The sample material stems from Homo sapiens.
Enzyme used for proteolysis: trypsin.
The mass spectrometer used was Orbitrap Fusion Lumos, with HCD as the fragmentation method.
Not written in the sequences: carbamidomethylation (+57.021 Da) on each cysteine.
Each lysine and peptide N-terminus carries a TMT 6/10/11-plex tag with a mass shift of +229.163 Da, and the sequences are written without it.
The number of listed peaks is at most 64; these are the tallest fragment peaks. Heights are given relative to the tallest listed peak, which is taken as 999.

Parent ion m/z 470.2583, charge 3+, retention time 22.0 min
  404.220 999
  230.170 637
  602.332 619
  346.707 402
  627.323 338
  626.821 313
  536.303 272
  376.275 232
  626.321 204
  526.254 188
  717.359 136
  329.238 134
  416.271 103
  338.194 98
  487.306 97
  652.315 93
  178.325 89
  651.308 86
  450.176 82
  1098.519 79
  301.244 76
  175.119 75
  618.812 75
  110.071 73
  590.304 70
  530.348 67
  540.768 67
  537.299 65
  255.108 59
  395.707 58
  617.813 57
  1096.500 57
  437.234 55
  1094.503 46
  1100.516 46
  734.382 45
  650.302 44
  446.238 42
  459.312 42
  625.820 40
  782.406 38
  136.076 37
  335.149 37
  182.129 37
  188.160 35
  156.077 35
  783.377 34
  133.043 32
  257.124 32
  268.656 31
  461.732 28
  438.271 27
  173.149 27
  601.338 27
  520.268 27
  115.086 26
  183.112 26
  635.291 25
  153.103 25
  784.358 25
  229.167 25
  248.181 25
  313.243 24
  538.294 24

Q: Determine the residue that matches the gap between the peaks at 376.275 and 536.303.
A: The interval measures 160.028 and matches cysteine (C) with carbamidomethylation, residue mass 160.031.

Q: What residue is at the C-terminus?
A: Lysine (K).

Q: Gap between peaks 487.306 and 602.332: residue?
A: Observed difference: 115.026. Matching residue: aspartate (D). Residue mass: 115.027.

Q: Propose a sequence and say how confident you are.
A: VSADDRCK (0.99)

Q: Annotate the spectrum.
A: 133.043: imm C(cam) | 230.170: tag ion | 268.656: y(2)²⁺ | 301.244: a(1) | 329.238: b(1) | 338.194: y(3)-NH3²⁺ | 346.707: y(3)²⁺ | 376.275: y(1) | 395.707: y(4)-NH3²⁺ | 404.220: y(4)²⁺ | 416.271: b(2) | 437.234: b(6)²⁺ | 459.312: a(3) | 461.732: y(5)²⁺ | 487.306: b(3) | 536.303: y(2) | 540.768: y(7)²⁺ | 602.332: b(4) | 717.359: b(5)

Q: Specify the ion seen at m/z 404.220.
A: The signal at m/z 404.220 is annotated y(4)²⁺: the last 4 residues (DRCK), charge 2+.

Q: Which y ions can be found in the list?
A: y1, y2, y3, y4, y5 and y7.